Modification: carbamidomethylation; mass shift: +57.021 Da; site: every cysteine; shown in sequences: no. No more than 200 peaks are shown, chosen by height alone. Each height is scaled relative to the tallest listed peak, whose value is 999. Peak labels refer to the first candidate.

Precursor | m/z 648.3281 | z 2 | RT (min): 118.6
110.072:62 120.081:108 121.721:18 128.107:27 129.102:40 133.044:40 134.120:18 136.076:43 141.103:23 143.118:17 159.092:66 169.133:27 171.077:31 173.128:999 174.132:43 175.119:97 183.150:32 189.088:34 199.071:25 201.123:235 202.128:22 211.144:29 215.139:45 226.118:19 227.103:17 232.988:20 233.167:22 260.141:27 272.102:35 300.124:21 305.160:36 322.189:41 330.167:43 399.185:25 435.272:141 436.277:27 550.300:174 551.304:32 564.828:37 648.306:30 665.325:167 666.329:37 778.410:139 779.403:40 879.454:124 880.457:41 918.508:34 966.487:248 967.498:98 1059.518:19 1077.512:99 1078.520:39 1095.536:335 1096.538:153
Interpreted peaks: 175.119 [y1+], 322.189 [y2+], 435.272 [y3+], 550.300 [y4+], 665.325 [y5+], 778.410 [y6+], 879.454 [y7+], 966.487 [y8+], 1095.536 [y9+], 201.123 [b2+], 330.167 [b3+], 305.160 [y2-NH3+], 1077.512 [y9-H2O+], 399.185 [b4-H2O+], 173.128 [a2+], 171.077 [int ST-H2O], 189.088 [int ST], 215.139 [int TL], 120.081 [immonium F], 174.132 [a2+ isotope], 202.128 [b2+ isotope], 436.277 [y3+ isotope], 551.304 [y4+ isotope], 666.329 [y5+ isotope], 880.457 [y7+ isotope], 967.498 [y8+ isotope], 1078.520 [y9-H2O+ isotope], 1096.538 [y9+ isotope]
Peptide: SIESTLDDLFR - confident
Modified residues: none
Formula: C56H90N14O21
Calculated monoisotopic mass: 1294.6405 Da
Precursor mass error: +0.9 ppm
Intensity explained: 82%
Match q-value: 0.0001
Protein's organism: Homo sapiens
Neutral mass: 1294.642 Da

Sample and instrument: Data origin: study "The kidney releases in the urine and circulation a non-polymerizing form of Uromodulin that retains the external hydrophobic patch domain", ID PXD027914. The sample is from Homo sapiens. Sample conditions: material: urine; method: Orbitrap Exploris 480, FAIMS 3 compensation voltages, 180 min gradient. Proteins were digested with trypsin. The fragments were produced by HCD.